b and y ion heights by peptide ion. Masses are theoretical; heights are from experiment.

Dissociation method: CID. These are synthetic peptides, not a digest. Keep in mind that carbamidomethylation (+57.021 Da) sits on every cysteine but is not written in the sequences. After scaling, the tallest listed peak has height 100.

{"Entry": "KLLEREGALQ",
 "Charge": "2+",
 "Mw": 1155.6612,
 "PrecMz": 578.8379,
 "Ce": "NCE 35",
 "peaks": {"242.19": [6, "b2"],"260.16": [10, "y2"],"331.20": [1, "y3"],"337.19": [5, "y6 2+"],"355.27": [4, "b3"],"385.23": [1, "b6 2+"],"388.22": [2, "y4"],"413.74": [1, "b7 2+"],"449.26": [12, "b8 2+"],"458.25": [1, "y8 2+"],"484.31": [5, "b4"],"505.80": [100, "b9 2+"],"514.79": [10, "y9 2+"],"517.26": [3, "y5"],"640.41": [9, "b5"],"673.36": [23, "y6"],"769.46": [18, "b6"],"802.41": [33, "y7"],"826.48": [6, "b7"],"897.52": [25, "b8"],"915.49": [95, "y8"],"1010.60": [69, "b9"],"1028.57": [73, "y9"]}}

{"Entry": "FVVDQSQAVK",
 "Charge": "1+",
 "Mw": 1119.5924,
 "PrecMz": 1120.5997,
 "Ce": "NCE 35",
 "peaks": {"317.22": [1, "y3"],"346.21": [4, "b3"],"445.28": [19, "y4"],"461.24": [6, "b4"],"532.31": [39, "y5"],"589.30": [18, "b5"],"660.37": [100, "y6"],"676.33": [10, "b6"],"775.39": [57, "y7"],"804.39": [24, "b7"],"874.46": [49, "y8"],"875.43": [91, "b8"],"973.53": [2, "y9"],"974.49": [54, "b9"]}}

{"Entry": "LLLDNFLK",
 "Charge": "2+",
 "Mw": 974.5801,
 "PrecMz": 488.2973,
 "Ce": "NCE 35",
 "peaks": {"147.11": [1, "y1"],"227.18": [26, "b2"],"260.20": [1, "y2"],"261.16": [1, "y4 2+"],"318.67": [1, "y5 2+"],"340.26": [3, "b3"],"375.21": [3, "y6 2+"],"407.27": [1, "y3"],"431.76": [2, "y7 2+"],"455.29": [2, "b4"],"521.31": [3, "y4"],"569.33": [1, "b5"],"636.34": [14, "y5"],"716.40": [1, "b6"],"749.42": [100, "y6"],"829.48": [2, "b7"],"862.50": [4, "y7"]}}

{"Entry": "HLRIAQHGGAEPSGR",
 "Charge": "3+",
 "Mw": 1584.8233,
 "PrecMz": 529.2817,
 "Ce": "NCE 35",
 "peaks": {"175.12": [6, "y1"],"204.13": [4, "b3 2+"],"208.62": [1, "y4 2+"],"232.14": [1, "y2"],"251.15": [7, "b2"],"260.67": [1, "b4 2+"],"273.14": [2, "y5 2+"],"296.19": [6, "b5 2+"],"319.17": [2, "y3"],"360.22": [11, "b6 2+"],"407.25": [4, "b3"],"416.23": [45, "y4"],"428.75": [37, "b7 2+"],"434.21": [26, "y9 2+"],"457.26": [34, "b8 2+"],"485.77": [31, "b9 2+"],"520.34": [29, "b4"],"533.75": [1, "y11 2+"],"545.27": [31, "y5"],"585.81": [54, "b11 2+"],"590.30": [7, "y12 2+"],"591.37": [16, "b5"],"616.30": [12, "y6"],"634.34": [5, "b12 2+"],"673.33": [32, "y7"],"677.85": [8, "b13 2+"],"706.36": [12, "b14 2+"],"719.43": [47, "b6"],"724.89": [26, "y14 2+"],"730.35": [100, "y8"],"856.49": [4, "b7"],"867.41": [4, "y9"],"913.51": [1, "b8"],"970.53": [1, "b9"],"995.47": [1, "y10"],"1041.57": [1, "b10"],"1066.50": [1, "y11"],"1170.61": [1, "b11"],"1179.59": [1, "y12"]}}